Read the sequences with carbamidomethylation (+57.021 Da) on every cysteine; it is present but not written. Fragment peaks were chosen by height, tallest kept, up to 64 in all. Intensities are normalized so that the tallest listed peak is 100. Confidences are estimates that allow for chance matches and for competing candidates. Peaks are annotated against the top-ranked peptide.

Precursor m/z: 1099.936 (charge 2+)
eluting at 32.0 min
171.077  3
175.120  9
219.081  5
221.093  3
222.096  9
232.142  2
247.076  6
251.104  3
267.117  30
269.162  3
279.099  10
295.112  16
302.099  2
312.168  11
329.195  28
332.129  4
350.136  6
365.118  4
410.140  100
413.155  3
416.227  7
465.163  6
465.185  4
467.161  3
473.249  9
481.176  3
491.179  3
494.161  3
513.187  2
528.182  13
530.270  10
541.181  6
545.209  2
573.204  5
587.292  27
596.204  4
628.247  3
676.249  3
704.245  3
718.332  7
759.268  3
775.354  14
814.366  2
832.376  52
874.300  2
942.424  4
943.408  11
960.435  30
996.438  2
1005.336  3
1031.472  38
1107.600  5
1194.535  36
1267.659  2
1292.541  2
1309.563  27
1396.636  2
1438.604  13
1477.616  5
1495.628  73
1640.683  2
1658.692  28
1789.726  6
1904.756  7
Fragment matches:
y1 +R: 175.12
y2 +G: 232.14
y3 +P: 329.20
y4 +S: 416.23
y5 +G: 473.25
y6 +G: 530.27
y7 +G: 587.29
y8 +M: 718.33
y9 +G: 775.35
y10 +G: 832.38
y11 +Q: 960.44
y12 +A: 1031.47
y13 +Y: 1194.54
y14 +D: 1309.56
y15 +E: 1438.60
y16 +G: 1495.63
y17 +Y: 1658.69
y18 +M: 1789.73
y19 +D: 1904.76
b2 +MY: 295.11
b3 +D: 410.14
b4 +M: 541.18
b5 +Y: 704.25
b8 +GED: 1005.34
y3-17: 312.17
y10-18: 814.37
y11-18: 942.42
y11-17: 943.41
y14-17: 1292.54
y16-18: 1477.62
y17-18: 1640.68
a2: 267.12
a4: 513.19
a5: 676.25
int. DM-28: 219.08
int. YG: 221.09
int. DM: 247.08
int. YD-28: 251.10
int. YD: 279.10
int. GED: 302.10
int. YGE: 350.14
int. YGED: 465.16
int. DMYG: 467.16
int. MYGE: 481.18
int. YDMY: 573.20
Top candidate: MYDMYGEDYAQGGMGGGSPGR (prob. 99%)
PTMs: none | Formula: C91H131N25O33S3 | Calculated monoisotopic mass: 2197.8503 Da | Protein match: DnaJ homolog subfamily C member 16 (PF3D7_1108700, Q8IIR6) | Taxon: Plasmodium falciparum | Precursor neutral mass: 2197.857 Da | Order not fixed by the main ion series: M1-Y2

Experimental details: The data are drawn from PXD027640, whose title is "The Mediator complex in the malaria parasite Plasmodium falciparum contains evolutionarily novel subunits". Sample organism: Plasmodium falciparum 3D7. Sample conditions: strain: 3D7; genotype: PfMed31 HA-tagged; treatment: bait: PfMed31-HA. Proteins were proteolysed with trypsin. Recorded on Q Exactive.